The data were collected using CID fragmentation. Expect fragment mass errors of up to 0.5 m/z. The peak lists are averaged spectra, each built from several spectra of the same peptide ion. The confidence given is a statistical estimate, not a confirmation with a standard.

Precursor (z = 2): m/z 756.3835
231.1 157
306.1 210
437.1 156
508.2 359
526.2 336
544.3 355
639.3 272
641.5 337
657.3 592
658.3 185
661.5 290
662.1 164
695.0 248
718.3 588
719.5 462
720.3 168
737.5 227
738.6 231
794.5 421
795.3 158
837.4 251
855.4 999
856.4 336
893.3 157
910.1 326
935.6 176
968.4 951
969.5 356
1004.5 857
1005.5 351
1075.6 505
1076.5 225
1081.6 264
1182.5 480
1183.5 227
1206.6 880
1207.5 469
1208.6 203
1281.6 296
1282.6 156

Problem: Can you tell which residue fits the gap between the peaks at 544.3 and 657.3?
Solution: A gap of 113.0 fits leucine or isoleucine (L/I), residue mass 113.1.

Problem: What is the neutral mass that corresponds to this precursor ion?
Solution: 1510.752 Da. Working: subtract the proton mass 1.00728 from the m/z, then multiply by 2.

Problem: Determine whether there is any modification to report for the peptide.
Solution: No, there is none to report.

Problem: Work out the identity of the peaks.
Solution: 231.1 [b(2)]; 306.1 [y(3)]; 437.1 [y(4)]; 508.2 [y(5)]; 526.2 [b(5)-H2O]; 544.3 [b(5)]; 639.3 [b(6)-H2O]; 641.5 [y(12)++]; 657.3 [b(6)]; 658.3 [b(6) isotope]; 661.5 [b(12)++]; 718.3 [y(7)]; 794.5 [b(7)]; 837.4 [y(8)-H2O]; 855.4 [y(8)]; 856.4 [y(8) isotope]; 968.4 [y(9)]; 969.5 [y(9) isotope]; 1004.5 [b(9)]; 1005.5 [b(9) isotope]; 1075.6 [b(10)]; 1076.5 [b(10) isotope]; 1081.6 [y(10)]; 1182.5 [y(11)]; 1183.5 [y(11) isotope]; 1206.6 [b(11)]; 1207.5 [b(11) isotope]; 1281.6 [y(12)]; 1282.6 [y(12) isotope]

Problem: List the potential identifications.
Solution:
#1 MVVTLIHPIAMDDG, probability 99%

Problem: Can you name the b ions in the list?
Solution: b2, b5, b6, b7, b9, b10, b11 and b12.

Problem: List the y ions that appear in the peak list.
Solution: y3, y4, y5, y7, y8, y9, y10, y11 and y12.

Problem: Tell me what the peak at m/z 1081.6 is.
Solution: The ion y(10) gives the peak at m/z 1081.6; it corresponds to the last 10 residues (LIHPIAMDDG), charge 1+.